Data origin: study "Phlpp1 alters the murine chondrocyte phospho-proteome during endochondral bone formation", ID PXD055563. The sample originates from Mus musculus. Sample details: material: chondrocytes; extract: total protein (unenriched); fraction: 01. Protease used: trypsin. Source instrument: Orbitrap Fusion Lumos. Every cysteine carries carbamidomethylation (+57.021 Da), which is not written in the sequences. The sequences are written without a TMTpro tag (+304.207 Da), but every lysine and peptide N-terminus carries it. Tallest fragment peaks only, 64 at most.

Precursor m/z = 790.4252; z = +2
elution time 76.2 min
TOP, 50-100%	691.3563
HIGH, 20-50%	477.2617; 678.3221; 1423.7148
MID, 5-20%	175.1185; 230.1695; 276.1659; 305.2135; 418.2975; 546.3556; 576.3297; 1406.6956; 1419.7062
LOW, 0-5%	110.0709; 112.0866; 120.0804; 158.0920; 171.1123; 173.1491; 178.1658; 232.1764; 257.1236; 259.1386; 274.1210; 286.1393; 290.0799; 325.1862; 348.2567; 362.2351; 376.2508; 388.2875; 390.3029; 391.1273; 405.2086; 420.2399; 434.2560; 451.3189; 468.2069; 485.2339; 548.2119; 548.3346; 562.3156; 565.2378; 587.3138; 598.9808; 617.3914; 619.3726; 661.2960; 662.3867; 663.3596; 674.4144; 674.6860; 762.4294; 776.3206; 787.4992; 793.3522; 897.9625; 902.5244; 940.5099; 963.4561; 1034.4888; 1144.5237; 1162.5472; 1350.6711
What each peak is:
678.3221 → y5
305.2135 → whole tag
276.1659 → y2
175.1185 → y1
418.2975 → b1
546.3556 → b2
902.5244 → b6
390.3029 → a1
158.0920 → y1-NH3
674.4144 → b4
565.2378 → y4
1034.4888 → y9
548.2119 → y4-NH3
286.1393 → internal GID
617.3914 → b3
1162.5472 → y10
661.2960 → y5-NH3
259.1386 → y2-NH3
257.1236 → internal QAG
793.3522 → y6
391.1273 → internal CET
963.4561 → y8
405.2086 → y3
787.4992 → b5
112.0866 → immonium R-NH3
776.3206 → y6-NH3
Possible peptides: {"LQAGIDLCETR": "99%"}
Mods: only the fixed ones
Calculated monoisotopic mass: 1578.8360 Da
Precursor error: -0.1 ppm
Order taken from the database: none